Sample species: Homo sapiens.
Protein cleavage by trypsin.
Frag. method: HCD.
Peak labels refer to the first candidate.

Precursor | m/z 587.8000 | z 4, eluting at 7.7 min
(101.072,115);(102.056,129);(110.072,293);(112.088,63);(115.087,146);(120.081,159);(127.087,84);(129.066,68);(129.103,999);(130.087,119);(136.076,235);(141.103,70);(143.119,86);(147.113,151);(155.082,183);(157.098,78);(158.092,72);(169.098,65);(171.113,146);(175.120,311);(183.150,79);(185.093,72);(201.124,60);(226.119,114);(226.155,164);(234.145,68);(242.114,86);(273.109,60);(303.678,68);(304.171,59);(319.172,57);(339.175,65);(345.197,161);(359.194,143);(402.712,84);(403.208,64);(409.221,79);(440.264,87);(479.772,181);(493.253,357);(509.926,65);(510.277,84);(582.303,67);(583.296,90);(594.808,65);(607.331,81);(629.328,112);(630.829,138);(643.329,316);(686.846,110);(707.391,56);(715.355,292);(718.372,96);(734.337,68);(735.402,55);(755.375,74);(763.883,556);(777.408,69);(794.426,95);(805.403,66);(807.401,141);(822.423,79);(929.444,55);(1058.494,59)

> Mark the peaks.
y1+ = 175.120 | y6++ = 409.221 | y9++ = 594.808 | y10++ = 643.329 | y11++ = 686.846 | y12++ = 715.355 | y13++ = 763.883 | y14++ = 807.401 | b5+ = 510.277 | b6+ = 607.331 | b6++ = 304.171 | b7+ = 735.402 | b8+ = 822.423 | y1-NH3+ = 158.092 | y7-NH3+ = 929.444 | y8-NH3+ = 1058.494 | y13-NH3++ = 755.375 | b3-NH3+ = 339.175 | b5-NH3+ = 493.253 | b7-NH3+ = 718.372 | b7-H2O++ = 359.194 | b8-NH3+ = 805.403 | b8-H2O++ = 402.712 | b8-NH3++ = 403.208 | a1+ = 101.072 | a8+ = 794.426 | prec-H2O++++ = 583.296 | internal-PG-CO = 127.087 | internal-PG = 155.082 | internal-SP-CO = 157.098 | internal-SP = 185.093 | internal-PQ = 226.119 | internal-SPG = 242.114 | imm(E) = 102.056 | imm(R-NH3) = 112.088

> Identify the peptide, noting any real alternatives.
* QARPGPQSPGSPLEEERQTQR, secure

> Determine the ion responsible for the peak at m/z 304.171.
The peak at m/z 304.171 is assigned to b6++, which represents the first 6 residues (QARPGP), charge 2+.

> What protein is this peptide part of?
Putative neutrophil cytosol factor 1B (NCF1B, A6NI72), residues 339 to 359 (other genes whose proteins hold it: 2).

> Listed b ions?
b5, b6, b7 and b8.